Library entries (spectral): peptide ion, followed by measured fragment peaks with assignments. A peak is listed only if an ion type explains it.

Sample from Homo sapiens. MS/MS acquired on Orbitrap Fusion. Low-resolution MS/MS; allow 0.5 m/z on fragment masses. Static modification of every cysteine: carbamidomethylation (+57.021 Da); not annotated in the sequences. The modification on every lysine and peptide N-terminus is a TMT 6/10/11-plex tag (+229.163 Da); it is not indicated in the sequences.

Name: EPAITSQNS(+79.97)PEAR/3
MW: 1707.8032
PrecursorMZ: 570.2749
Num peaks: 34
175.09 4 y1
246.09 10 y2
328.13 5 y6-H3PO4++
359.16 6 b1
371.18 47 b5++
377.20 14 y6++
405.70 46 b6-H2O++
435.70 4 y8-H3PO4++
441.20 18 y7++
472.15 35 y4
478.78 13 b7++
484.71 72 y8++
486.23 17 y9-H3PO4++
527.26 56 b3
591.74 4 y10++
639.19 42 y5
640.28 100 b4
641.21 8 b4 isotope
655.17 10 y6-H3PO4
718.82 6 b12-H3PO4++
732.37 4 b11++
736.20 5 y6-NH3
741.32 65 b5
742.33 5 b5 isotope
753.21 57 y6
754.22 7 y6 isotope
767.83 9 b12++
828.36 11 b6
863.23 4 y7-H2O
864.24 14 y7-NH3
881.20 7 y7
956.50 7 b7
968.28 13 y8
1069.31 4 y9
Posterior probability: 99%

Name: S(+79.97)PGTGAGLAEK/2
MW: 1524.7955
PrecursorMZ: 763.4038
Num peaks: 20
376.22 5 y1
397.08 15 b1
505.27 3 y2
576.29 5 y3
634.14 4 b4-H2O
682.24 1 b6-H3PO4
689.33 2 y4
691.30 2 b5-H2O
739.28 1 b7-H3PO4
754.35 100 precursor-H2O++
817.44 3 y6
874.45 7 y7
950.39 2 b8
975.45 3 y8
1052.44 2 b10-H3PO4
1111.48 8 y10-H2O
1112.30 1 y10-H2O isotope
1129.52 39 y10
1130.48 3 y10 isotope
1150.42 3 b10
Posterior probability: 99%